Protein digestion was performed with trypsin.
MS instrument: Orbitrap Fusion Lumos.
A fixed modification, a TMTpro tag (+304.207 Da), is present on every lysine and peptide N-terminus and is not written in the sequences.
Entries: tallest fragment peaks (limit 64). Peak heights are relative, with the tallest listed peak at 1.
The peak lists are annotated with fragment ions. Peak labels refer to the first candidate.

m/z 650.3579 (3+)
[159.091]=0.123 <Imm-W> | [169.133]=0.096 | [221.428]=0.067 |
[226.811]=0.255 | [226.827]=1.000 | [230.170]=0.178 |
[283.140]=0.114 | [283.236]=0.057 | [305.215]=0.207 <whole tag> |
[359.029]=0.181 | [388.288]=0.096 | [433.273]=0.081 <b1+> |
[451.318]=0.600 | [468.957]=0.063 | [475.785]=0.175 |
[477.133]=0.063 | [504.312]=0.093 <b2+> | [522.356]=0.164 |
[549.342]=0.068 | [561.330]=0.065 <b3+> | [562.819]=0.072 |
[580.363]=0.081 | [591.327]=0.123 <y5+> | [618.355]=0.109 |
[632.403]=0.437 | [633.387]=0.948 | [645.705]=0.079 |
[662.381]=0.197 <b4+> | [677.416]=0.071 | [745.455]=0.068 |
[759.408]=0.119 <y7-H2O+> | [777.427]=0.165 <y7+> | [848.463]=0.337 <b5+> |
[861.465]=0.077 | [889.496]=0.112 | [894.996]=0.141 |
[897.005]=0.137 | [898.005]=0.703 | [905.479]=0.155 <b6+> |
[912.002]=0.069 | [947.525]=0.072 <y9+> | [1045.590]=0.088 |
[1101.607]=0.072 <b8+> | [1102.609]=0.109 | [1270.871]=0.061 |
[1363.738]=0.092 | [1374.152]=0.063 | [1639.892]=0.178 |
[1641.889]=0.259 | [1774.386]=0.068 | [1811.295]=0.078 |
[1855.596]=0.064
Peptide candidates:
* QAGTWGPVASVAMITR, 0.99
Modified residues: only the fixed ones
Error: -0.3 ppm
Share of listed intensity explained: 20%
Bond coverage: 10 of 15
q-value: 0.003
Observed mass: 1948.052 Da